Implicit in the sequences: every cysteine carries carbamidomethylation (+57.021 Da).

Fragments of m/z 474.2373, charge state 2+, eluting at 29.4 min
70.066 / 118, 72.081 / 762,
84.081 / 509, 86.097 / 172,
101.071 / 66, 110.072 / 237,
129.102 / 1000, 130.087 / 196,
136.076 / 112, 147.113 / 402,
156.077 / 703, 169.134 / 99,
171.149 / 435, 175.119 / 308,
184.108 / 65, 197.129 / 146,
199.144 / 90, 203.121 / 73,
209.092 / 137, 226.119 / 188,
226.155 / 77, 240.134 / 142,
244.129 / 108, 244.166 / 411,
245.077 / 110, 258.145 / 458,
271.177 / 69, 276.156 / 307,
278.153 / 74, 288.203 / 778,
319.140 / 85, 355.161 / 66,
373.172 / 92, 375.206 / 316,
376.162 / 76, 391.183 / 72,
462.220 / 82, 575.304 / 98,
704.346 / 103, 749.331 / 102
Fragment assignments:
y1 +K: 147.113
y2 +E: 276.156
y3 +D: 391.183
y4 +A: 462.220
y5 +L: 575.304
y6 +E: 704.346
b2 +DK: 244.129
b3 +E: 373.172
y1-H2O: 129.102
y1-NH3: 130.087
y2-H2O: 258.145
b2-H2O: 226.119
b3-H2O: 355.161
immonium K-NH3: 84.081
immonium L/I: 86.097
Proposed peptide: DKELADEK - 99%
Elemental formula: C39H66N10O17 | Monoisotopic mass: 946.4607 Da | Share of listed intensity explained: 41% | Backbone bonds with an ion: 6 of 7 | Protein's organism: Staphylococcus aureus | Neutral mass: 946.460 Da | Order taken from the database: D1-K2

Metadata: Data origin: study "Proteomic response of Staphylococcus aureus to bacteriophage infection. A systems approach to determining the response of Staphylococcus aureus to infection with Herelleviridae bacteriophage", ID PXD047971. Material from Staphylococcus aureus was analysed. Recorded for this sample: strain: SA191REV (sequence type 239); material: cells; medium: LB. Proteolysis was carried out with trypsin. Analysis was carried out on Q Exactive HF.